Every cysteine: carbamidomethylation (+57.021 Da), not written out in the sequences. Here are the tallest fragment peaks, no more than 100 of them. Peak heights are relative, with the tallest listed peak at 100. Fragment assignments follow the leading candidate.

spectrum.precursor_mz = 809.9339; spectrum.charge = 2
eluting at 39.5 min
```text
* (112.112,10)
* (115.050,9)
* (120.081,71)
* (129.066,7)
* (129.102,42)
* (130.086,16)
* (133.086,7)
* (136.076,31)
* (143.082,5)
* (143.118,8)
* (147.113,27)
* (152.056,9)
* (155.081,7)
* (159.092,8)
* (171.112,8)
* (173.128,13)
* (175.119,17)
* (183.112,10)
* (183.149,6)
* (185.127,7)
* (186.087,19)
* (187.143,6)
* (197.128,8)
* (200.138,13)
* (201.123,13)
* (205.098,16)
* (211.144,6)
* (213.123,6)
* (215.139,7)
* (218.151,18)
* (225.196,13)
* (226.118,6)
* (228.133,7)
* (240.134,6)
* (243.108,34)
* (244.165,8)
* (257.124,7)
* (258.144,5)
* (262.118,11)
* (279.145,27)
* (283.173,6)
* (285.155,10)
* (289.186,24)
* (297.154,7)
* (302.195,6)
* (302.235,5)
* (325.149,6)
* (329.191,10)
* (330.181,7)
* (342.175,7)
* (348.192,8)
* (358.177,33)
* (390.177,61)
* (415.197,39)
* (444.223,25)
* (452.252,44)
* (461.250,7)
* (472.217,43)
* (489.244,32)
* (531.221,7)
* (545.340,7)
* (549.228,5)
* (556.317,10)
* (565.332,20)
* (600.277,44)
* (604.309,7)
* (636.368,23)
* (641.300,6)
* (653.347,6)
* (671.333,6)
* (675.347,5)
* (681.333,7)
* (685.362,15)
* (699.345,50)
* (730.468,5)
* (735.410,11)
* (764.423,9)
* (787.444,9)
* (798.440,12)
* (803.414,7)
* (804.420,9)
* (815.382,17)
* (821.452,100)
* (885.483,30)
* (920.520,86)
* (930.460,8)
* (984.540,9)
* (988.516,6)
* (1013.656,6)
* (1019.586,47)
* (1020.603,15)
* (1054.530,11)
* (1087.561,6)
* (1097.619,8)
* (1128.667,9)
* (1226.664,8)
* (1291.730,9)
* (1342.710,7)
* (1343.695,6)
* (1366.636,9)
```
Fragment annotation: {"GG internal": 115.050, "imm F": 120.081, "y1-H2O": 129.102, "y1-NH3": 130.086, "imm Y": 136.076, "AA internal": 143.082, "y1": 147.113, "a2": 183.112, "AL internal": 185.127, "GQ internal": 186.087, "y2-H2O": 200.138, "y2-NH3": 201.123, "FG internal": 205.098, "y2": 218.151, "QV internal": 228.133, "GGQ internal": 243.108, "GQA internal": 257.124, "FGG internal": 262.118, "GQV internal": 285.155, "y3": 289.186, "a3": 330.181, "GGQV internal": 342.175, "ALY internal": 348.192, "b3": 358.177, "FGGQ internal": 390.177, "b4": 415.197, "a5": 444.223, "y4": 452.252, "b5": 472.217, "y5": 565.332, "b6": 600.277, "y6": 636.368, "b7-H2O": 681.333, "b7": 699.345, "y7": 764.423, "y8-NH3": 804.420, "y8": 821.452, "y9": 920.520, "y10": 1019.586, "b11": 1054.530}
Leading candidate: [Gln->pyro-Glu]-QVFGGQVVGQALYAAK [0.99]
Mods: cyclisation to pyroglutamate on the N-terminus; Formula: C75H115N19O21; Error: +1.1 ppm; Explained intensity: 66%; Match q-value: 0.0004

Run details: Peptides were generated by digestion with trypsin. The fragmentation method was HCD, and the measurements were made on Q Exactive HF.